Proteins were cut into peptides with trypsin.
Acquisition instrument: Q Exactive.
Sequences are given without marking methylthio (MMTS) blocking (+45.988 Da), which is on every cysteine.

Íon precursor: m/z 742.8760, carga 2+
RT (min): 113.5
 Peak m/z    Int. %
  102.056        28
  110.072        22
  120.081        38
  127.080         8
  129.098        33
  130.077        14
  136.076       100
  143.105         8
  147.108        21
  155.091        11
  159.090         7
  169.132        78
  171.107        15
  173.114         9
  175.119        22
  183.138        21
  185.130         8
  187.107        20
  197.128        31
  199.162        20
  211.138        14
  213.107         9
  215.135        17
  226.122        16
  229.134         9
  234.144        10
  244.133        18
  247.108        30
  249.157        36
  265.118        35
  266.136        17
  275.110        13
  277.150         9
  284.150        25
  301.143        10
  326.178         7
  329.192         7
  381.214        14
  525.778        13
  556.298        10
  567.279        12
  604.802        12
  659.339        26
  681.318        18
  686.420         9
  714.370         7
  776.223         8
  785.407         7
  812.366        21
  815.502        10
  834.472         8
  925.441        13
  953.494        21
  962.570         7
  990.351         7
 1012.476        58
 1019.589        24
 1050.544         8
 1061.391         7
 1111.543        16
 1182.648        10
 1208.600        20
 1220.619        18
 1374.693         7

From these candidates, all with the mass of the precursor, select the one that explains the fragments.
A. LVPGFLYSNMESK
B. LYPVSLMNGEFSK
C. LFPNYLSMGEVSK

B (LYPVSLMNGEFSK).

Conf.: high
Assignments:
ion	m/z
imm(E)	102.056
imm(F)	120.081
imm(Y)	136.076
y2	234.144
a2	249.157
b2	277.150
y3	381.214
y5	567.279
y11++	604.802
y6	681.318
y7	812.366
y8	925.441
y9	1012.476
y10	1111.543
y11	1208.600